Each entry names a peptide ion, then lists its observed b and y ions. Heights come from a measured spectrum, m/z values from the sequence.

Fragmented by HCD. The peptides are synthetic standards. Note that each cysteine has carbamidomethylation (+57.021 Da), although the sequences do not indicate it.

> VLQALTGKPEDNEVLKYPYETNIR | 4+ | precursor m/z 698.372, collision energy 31
peak 175.119 13 = y1
peak 213.160 26 = b2
peak 341.218 19 = b3
peak 402.246 2 = y3
peak 412.255 8 = b4
peak 446.730 18 = y7++
peak 503.294 11 = y4
peak 528.261 15 = y8++
peak 628.311 2 = y15+++
peak 632.336 11 = y5
peak 648.851 5 = y10++
peak 660.662 7 = y16+++
peak 698.359 63 = b13++
peak 703.360 3 = y17+++
peak 722.367 5 = y18+++
peak 756.050 11 = y19+++
peak 762.906 3 = y12++
peak 793.745 4 = y20+++
peak 795.400 16 = y6
peak 817.424 10 = y21+++
peak 819.928 5 = y13++
peak 860.110 3 = y22+++
peak 877.441 6 = y14++
peak 892.452 100 = y7
peak 941.963 7 = y15++
peak 990.489 36 = y16++
peak 1054.537 2 = y17++
peak 1055.516 44 = y8
peak 1083.047 4 = y18++
peak 1133.571 6 = y19++
peak 1183.611 13 = y9
peak 1266.669 2 = b12
peak 1296.695 8 = y10
peak 1395.763 4 = y11

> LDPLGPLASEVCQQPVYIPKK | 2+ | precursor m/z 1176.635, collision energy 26
peak 326.171 2 = b3
peak 372.261 25 = y3
peak 485.345 3 = y4
peak 496.277 2 = b5
peak 648.408 3 = y5
peak 706.413 2 = b7
peak 777.451 7 = b8
peak 844.529 8 = y7
peak 864.483 2 = b9
peak 929.001 15 = y16++
peak 957.511 20 = y17++
peak 1062.580 100 = y19++
peak 1092.594 2 = b11
peak 1260.677 6 = y10
peak 1359.745 5 = y11
peak 1508.741 7 = b14
peak 1575.820 10 = y13
peak 1646.857 3 = y14
peak 1856.994 3 = y16
peak 1981.010 5 = b18

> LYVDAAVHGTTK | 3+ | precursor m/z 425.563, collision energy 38
peak 147.113 21 = y1
peak 248.160 20 = y2
peak 272.148 17 = y5++
peak 277.155 16 = b2
peak 321.682 7 = y6++
peak 349.208 17 = y3
peak 392.719 9 = y8++
peak 406.230 66 = y4
peak 450.233 6 = y9++
peak 499.767 1 = y10++
peak 514.264 2 = b10++
peak 543.289 100 = y5
peak 642.357 31 = y6
peak 713.394 23 = y7
peak 784.431 23 = y8
peak 899.458 32 = y9
peak 998.527 3 = y10

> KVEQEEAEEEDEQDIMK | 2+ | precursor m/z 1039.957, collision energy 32
peak 147.113 56 = y1
peak 228.171 16 = b2
peak 278.153 100 = y2
peak 357.213 33 = b3
peak 391.237 37 = y3
peak 485.272 17 = b4
peak 506.264 39 = y4
peak 614.314 25 = b5
peak 634.323 25 = y5
peak 743.357 29 = b6
peak 763.365 42 = y6
peak 814.394 34 = b7
peak 844.842 12 = b14++
peak 878.392 26 = y7
peak 943.437 36 = b8
peak 1007.435 30 = y8
peak 1072.479 30 = b9
peak 1136.478 44 = y9
peak 1201.522 26 = b10
peak 1265.520 38 = y10
peak 1316.549 29 = b11
peak 1336.557 53 = y11
peak 1465.600 36 = y12
peak 1594.642 34 = y13
peak 1688.677 39 = b14
peak 1801.761 16 = b15